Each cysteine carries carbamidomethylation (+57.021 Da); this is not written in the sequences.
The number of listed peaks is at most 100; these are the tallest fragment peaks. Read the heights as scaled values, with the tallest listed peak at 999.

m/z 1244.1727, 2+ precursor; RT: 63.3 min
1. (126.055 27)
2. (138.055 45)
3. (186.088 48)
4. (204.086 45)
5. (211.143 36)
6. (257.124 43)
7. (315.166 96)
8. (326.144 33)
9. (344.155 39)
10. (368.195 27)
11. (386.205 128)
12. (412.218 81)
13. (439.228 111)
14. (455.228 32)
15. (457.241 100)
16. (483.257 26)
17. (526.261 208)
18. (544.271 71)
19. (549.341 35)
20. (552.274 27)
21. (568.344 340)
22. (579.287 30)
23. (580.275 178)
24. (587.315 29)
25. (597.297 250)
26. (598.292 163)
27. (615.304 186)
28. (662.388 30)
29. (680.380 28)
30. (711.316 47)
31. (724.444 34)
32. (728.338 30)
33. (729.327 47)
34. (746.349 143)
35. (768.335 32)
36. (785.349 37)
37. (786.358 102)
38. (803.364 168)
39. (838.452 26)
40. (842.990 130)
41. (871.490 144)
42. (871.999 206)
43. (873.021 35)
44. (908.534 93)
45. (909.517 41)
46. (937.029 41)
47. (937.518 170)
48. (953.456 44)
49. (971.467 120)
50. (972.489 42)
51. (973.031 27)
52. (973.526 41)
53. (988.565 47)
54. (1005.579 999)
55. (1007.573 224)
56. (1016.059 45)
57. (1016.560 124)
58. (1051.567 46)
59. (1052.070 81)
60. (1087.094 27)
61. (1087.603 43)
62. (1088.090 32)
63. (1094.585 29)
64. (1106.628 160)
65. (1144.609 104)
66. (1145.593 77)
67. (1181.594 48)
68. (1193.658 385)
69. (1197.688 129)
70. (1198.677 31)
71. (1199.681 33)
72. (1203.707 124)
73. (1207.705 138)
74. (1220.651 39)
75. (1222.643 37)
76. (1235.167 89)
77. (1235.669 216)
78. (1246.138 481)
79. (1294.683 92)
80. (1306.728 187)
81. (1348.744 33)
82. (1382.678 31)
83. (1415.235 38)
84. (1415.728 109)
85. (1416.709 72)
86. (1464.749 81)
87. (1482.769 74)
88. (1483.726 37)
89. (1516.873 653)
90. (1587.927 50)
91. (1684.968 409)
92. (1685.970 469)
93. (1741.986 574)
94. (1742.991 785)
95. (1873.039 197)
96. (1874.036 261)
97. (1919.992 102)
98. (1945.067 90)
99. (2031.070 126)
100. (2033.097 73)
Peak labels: 1005.58 (y9); 1742.99 (y17 isotope); 1516.87 (y14); 1741.99 (y17); 1685.97 (y16 isotope); 1684.97 (y16); 1193.66 (y11); 568.34 (y5); 1874.04 (y18 isotope); 597.30 (b7-H2O); 1235.67 (precursor-NH3^2); 526.26 (b6-H2O); 872.00 (y17^2 isotope); 1873.04 (y18); 1306.73 (y12); 615.30 (b7); 803.36 (b9); 598.29 (b7-NH3); 1106.63 (y10); 871.49 (y17^2); 746.35 (b8); 842.99 (y16^2); 386.21 (b4); 2031.07 (y20); 971.47 (b11); 439.23 (b5-H2O); 786.36 (b9-NH3); 1919.99 (b20); 457.24 (b5); 315.17 (b3); 908.53 (y8); 1294.68 (b14); 1235.17 (precursor-H2O^2); 1052.07 (y21^2 isotope); 1464.75 (b16-H2O); 1482.77 (b16); 544.27 (b6); 1587.93 (y15); 186.09 (int NA); 1181.59 (b13); 988.57 (y9-NH3); 729.33 (b8-NH3); 1051.57 (y21^2); 1016.06 (y20^2); 953.46 (b11-H2O); 257.12 (int NAA); 1087.60 (y22^2 isotope); 937.03 (y18^2); 344.16 (int NAAS); 785.35 (b9-H2O); 211.14 (int PL); 724.44 (y6); 728.34 (b8-H2O); 587.32 (a7); 1087.09 (y22^2); 368.20 (b4-H2O)
First choice: SLNAASAMGPAPLISTPPSRPPQVK, probability 0.99
Modifications: none
Calculated monoisotopic mass: 2486.3315 Da
Protein: DNA-binding protein SATB1 (SATB1, Q01826)
Residues: 451-475
Species: Homo sapiens

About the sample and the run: Sampled organism(s): Homo sapiens. Sample details: extract: whole proteome; method: triplex SILAC (light/medium/heavy), basic reversed-phase fractionation, Q Exactive; silac mix: light lenalidomide 1 uM, medium lenalidomide 10 uM, heavy DMSO; fraction: 16. The protein sample was treated with trypsin for digestion. Frag. method: HCD.